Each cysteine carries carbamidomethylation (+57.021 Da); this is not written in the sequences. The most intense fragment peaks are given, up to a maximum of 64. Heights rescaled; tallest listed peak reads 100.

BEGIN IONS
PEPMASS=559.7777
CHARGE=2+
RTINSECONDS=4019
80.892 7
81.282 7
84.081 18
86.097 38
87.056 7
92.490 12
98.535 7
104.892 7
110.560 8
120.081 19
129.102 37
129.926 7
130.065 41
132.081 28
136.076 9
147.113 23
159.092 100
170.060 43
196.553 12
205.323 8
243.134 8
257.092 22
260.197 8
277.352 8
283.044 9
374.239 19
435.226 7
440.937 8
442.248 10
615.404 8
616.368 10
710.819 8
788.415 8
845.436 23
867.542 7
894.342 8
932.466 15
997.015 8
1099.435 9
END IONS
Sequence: WSGGDLENLK, probability 0.99
Modified residues: none
Chemical formula: C49H75N13O17
Intensity explained: 48%
Bond coverage: 7 of 9
Taxon: Sparus aurata
Measured neutral mass: 1117.541 Da
Residues whose order the peaks leave open: G4-D5, L6-E7
Assignments: 84.081 [Imm-K-NH3]; 86.097 [Imm-L/I]; 87.056 [Imm-N]; 129.102 [y1-H2O]; 147.113 [y1]; 159.092 [Imm-W]; 260.197 [y2]; 374.239 [y3]; 616.368 [y5]; 788.415 [y7]; 845.436 [y8]; 932.466 [y9]

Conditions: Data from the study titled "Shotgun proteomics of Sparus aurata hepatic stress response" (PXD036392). The specimen is from Sparus aurata. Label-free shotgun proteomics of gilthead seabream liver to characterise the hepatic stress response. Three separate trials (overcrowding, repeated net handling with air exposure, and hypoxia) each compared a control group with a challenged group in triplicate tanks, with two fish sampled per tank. Conditions of this sample: material: liver; trial: overcrowding; time: 54 days. Peptides were produced with trypsin as the protease. The experiment used Q Exactive as its mass spectrometer.